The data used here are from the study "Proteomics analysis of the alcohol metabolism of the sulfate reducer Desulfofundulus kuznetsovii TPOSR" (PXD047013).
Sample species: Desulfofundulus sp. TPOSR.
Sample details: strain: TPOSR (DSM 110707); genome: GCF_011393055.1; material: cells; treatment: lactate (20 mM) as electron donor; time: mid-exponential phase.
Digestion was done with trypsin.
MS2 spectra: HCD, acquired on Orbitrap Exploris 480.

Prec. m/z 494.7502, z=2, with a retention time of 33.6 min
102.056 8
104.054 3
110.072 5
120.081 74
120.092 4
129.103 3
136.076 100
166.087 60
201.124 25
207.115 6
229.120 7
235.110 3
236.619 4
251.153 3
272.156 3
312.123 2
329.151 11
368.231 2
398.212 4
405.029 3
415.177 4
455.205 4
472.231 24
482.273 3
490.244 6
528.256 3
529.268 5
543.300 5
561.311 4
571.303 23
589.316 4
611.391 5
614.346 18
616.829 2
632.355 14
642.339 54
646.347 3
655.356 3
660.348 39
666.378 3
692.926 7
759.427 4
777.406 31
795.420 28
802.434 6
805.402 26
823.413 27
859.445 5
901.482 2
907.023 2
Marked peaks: 102.06 a1; 120.08 immonium F; 136.08 immonium Y; 166.09 y1; 207.12 internal-AY-CO; 235.11 internal-AY; 236.62 b4-H2O++; 329.15 y2; 472.23 b4-H2O; 490.24 b4; 571.30 b5-H2O; 589.32 b5; 632.36 a6; 642.34 b6-H2O; 655.36 y5; 660.35 b6; 795.42 a7; 802.43 y6; 805.40 b7-H2O; 823.41 b7; 859.45 y7
Call: EGFRVAYF, 0.99
Elemental formula: C48H65N11O12; Theoretical neutral mass: 987.4814 Da; Bonds covered: 7 of 7; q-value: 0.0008; Protein: DRTGG domain-containing protein (SAMN02745219_01242, A0A1M6EMC6); Precursor neutral mass: 987.486 Da; Residues whose order the peaks leave open: none